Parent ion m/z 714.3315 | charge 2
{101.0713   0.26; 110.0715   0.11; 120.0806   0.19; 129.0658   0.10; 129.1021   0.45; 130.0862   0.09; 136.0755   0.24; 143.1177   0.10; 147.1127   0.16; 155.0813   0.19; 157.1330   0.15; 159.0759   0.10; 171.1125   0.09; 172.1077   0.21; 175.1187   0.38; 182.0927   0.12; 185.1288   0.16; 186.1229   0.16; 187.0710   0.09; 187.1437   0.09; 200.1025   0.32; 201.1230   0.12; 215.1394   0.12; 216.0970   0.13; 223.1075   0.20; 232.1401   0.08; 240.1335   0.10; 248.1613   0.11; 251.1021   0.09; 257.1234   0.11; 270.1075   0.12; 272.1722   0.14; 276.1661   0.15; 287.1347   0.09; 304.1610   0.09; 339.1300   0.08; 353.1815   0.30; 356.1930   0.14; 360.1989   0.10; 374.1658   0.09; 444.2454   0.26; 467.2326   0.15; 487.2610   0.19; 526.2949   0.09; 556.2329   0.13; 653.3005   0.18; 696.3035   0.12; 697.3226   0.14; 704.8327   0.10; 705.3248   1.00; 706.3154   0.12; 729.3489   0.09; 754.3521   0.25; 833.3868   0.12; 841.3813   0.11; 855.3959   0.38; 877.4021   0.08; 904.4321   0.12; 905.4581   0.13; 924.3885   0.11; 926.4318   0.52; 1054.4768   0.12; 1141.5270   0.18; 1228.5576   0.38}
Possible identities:
1. QASSQATTWYER 99%
Modifications: none
Mass error: +0.5 ppm
Intensity explained: 46%
Bonds covered: 9 of 11
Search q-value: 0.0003
Stretches of unproven order: Q1-A2, W9-Y10
Labelled peaks:
- parent-H2O 2+, 705.3248
- y7, 926.4318
- y6, 855.3959
- y10, 1228.5576
- y1, 175.1187
- b2, 200.1025
- a1, 101.0713
- y5, 754.3521
- Y immonium, 136.0755
- a2, 172.1077
- y4, 653.3005
- y9, 1141.5270
- SQ internal, 216.0970
- b6-NH3, 556.2329
- b3-NH3, 270.1075
- b2-H2O, 182.0927
- AS internal, 159.0759
- y2, 304.1610
- b4, 374.1658
- b3, 287.1347

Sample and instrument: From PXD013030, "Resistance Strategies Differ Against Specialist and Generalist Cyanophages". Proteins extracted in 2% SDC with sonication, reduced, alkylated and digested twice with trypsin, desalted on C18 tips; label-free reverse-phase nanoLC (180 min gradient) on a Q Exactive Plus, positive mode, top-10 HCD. Sample details: organism: Synechococcus; treatment: cyanophage infection. Peptides were generated by digestion with trypsin. Precursors were fragmented using HCD.